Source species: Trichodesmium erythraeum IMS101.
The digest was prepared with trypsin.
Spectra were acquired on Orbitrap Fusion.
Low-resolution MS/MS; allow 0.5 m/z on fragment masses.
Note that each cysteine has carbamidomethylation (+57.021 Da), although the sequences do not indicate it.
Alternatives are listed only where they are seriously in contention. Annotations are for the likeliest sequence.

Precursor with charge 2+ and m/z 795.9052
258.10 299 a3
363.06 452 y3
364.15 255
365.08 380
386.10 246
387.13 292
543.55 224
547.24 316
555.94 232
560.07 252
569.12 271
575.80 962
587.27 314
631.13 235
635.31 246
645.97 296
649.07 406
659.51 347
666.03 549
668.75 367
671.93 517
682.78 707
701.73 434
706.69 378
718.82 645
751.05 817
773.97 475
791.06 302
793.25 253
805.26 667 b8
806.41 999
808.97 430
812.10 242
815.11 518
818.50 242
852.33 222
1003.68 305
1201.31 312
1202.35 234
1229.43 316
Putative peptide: ALTVEGM(ox)SGAPVVDTK (60%)
Observed mass: 1589.796 Da